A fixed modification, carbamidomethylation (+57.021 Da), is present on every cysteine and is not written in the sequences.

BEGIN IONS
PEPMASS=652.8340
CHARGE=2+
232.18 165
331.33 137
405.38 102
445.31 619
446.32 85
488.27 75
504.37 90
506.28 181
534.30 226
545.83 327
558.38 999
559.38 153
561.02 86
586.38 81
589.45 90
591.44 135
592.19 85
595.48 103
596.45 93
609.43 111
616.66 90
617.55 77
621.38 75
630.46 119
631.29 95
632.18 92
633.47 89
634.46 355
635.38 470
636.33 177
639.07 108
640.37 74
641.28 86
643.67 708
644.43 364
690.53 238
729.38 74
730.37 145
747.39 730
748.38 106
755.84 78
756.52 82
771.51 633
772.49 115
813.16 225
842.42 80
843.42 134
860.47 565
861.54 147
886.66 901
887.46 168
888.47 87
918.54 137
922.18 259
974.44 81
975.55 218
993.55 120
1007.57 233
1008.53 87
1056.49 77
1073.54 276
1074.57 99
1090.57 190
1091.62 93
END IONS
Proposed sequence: DVDGFNVINVGR (almost certain, 99%)
Mods: none
Formula: C56H89N17O19
Calculated monoisotopic mass: 1303.6521 Da
Cleavages seen: 9 of 11
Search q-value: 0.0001
Neutral mass: 1303.653 Da
Identified fragments: 558.38 is y5 | 747.39 is b7 | 643.67 is p-H2O++ | 771.51 is y7 | 445.31 is y4 | 860.47 is b8 | 545.83 is y10++ | 1073.54 is b10 | 534.30 is b5 | 975.55 is y9 | 1090.57 is y10 | 506.28 is a5 | 232.18 is y2 | 559.38 is y5 isotope | 861.54 is b8 isotope | 730.37 is b7-NH3 | 331.33 is y3 | 918.54 is y8 | 843.42 is b8-NH3 | 772.49 is y7 isotope | 748.38 is b7 isotope | 595.48 is y11++ | 1074.57 is b10 isotope | 1091.62 is y10 isotope | 446.32 is y4 isotope | 974.44 is b9 | 842.42 is b8-H2O | 1056.49 is b10-NH3 | 488.27 is y9++ | 729.38 is b7-H2O | 640.37 is y6-NH3

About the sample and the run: The sample was taken from Magallana gigas. Recorded for this sample: material: gill mitochondria; extract: phosphoprotein-enriched mitochondrial proteins. Digestion of the proteins employed trypsin. Low-resolution MS/MS; allow 0.5 m/z on fragment masses.